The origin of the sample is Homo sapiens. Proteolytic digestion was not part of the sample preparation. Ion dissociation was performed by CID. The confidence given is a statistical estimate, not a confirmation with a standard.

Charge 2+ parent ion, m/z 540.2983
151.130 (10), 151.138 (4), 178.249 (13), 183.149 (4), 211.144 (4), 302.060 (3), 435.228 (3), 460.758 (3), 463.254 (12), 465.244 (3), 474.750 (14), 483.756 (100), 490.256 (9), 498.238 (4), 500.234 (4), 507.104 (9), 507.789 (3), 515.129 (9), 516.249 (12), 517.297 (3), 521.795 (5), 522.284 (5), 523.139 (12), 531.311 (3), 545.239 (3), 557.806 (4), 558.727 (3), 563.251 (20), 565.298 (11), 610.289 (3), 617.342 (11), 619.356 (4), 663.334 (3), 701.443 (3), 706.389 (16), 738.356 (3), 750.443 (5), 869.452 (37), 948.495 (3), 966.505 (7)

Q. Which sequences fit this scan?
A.
#1 LPYSRPSFL: 0.99

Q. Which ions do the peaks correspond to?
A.
- 463.254: y4
- 619.356: y5
- 706.389: y6
- 869.452: y7
- 435.228: y7++
- 966.505: y8
- 483.756: y8++
- 211.144: b2
- 617.342: b5
- 948.495: b8
- 474.750: b8++
- 183.149: a2

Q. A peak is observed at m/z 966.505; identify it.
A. The ion y8 accounts for m/z 966.505: the last 8 residues (PYSRPSFL), charge 1+.

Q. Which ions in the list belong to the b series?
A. b2, b5 and b8.

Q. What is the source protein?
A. Roundabout homolog 3 (ROBO3, Q96MS0), residues 1324 to 1332.

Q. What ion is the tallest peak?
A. The signal at m/z 483.756 is annotated y8++: the last 8 residues (PYSRPSFL), charge 2+.